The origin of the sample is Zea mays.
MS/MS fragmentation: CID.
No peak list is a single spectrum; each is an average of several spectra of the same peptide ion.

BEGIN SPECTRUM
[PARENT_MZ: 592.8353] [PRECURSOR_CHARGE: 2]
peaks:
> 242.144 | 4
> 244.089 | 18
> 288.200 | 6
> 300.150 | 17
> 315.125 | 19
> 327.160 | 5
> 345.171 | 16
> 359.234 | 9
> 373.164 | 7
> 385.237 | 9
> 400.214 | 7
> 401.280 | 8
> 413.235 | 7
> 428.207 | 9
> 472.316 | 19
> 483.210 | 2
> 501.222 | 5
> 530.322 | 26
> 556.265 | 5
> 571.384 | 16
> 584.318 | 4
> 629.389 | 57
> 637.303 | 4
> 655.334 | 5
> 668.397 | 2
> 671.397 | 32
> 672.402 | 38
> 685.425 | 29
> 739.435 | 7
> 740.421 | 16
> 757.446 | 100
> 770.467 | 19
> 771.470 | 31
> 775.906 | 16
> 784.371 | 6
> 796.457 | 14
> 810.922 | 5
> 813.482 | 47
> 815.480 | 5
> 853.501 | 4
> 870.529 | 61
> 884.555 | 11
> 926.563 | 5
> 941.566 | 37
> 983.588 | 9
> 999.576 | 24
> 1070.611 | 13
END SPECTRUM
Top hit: DGAALQVELLR, probability 0.99
PTMs: none
Molecular formula: C51H89N15O17
Intensity explained: 49%
Residues whose order the peaks leave open: D1-A3, L10-R11
Assignments: 242.144 LQ internal | 244.089 b3 | 288.200 y2 | 315.125 b4 | 400.214 a5 | 401.280 y3 | 428.207 b5 | 530.322 y4 | 556.265 b6 | 584.318 p-NH3^2 | 629.389 y5 | 655.334 b7 | 739.435 y6-H2O | 740.421 y6-NH3 | 757.446 y6 | 784.371 b8 | 853.501 y7-NH3 | 870.529 y7 | 941.566 y8